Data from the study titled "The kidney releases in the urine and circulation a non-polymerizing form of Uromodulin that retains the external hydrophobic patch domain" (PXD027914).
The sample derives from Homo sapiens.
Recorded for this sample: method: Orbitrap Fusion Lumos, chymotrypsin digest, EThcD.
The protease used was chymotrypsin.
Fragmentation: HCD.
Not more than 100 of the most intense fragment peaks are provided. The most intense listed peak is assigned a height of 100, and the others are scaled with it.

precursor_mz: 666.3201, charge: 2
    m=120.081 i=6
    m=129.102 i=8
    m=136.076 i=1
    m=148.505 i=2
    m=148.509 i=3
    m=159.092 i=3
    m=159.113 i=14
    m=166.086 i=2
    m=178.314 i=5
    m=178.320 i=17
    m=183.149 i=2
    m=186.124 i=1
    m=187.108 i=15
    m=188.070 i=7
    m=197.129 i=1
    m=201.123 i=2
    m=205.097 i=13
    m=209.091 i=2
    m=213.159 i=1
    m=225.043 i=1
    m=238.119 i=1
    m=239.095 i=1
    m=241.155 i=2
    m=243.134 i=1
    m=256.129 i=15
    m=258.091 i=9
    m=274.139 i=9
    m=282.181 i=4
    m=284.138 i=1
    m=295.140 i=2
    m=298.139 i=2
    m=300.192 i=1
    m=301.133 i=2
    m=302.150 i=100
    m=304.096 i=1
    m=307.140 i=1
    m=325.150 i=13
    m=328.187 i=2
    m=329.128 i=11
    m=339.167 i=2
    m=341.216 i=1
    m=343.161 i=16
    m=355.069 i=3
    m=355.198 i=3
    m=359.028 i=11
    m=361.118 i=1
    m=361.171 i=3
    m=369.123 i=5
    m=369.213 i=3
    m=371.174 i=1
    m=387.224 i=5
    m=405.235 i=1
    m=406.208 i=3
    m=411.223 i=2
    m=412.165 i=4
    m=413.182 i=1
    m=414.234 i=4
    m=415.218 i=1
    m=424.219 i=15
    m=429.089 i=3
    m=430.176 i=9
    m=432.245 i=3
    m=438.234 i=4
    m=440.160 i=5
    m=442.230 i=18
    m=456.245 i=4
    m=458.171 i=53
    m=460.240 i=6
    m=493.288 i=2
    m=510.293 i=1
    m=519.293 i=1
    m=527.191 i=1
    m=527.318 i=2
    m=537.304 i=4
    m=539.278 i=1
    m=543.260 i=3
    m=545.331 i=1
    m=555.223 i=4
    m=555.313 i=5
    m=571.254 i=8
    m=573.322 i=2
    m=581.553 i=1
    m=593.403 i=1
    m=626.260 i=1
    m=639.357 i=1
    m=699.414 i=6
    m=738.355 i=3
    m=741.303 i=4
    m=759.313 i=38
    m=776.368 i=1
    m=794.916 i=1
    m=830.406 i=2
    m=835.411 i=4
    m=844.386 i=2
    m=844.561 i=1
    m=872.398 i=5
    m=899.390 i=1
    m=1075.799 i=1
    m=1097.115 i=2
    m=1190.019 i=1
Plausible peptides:
1) SVSSVLPGCAEPW 99%
Modified residues: none | Formula: C59H90N14O19S | Precursor mass error: +2.2 ppm | Explained intensity: 62% | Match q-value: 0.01 | Species: Homo sapiens | Precursor neutral mass: 1330.626 Da
Peak labels: 205.097 = y1; 302.150 = y2; 759.313 = y7; 872.398 = y8; 187.108 = b2; 274.139 = b3; 361.171 = b4; 460.240 = b5; 573.322 = b6; 830.406 = b9; 284.138 = y2-18; 413.182 = y3-18; 741.303 = y7-18; 256.129 = b3-18; 343.161 = b4-18; 442.230 = b5-18; 555.313 = b6-18; 159.113 = a2; 432.245 = a5; 545.331 = a6; 213.159 = internal VL; 258.091 = internal PGC; 282.181 = internal SVL-18; 298.139 = internal AEP; 300.192 = internal SVL; 304.096 = internal CAE; 329.128 = internal PGCA; 361.118 = internal GCAE; 371.174 = internal LPGC; 387.224 = internal SSVL; 458.171 = internal PGCAE; 555.223 = internal PGCAEP; 159.092 = immonium W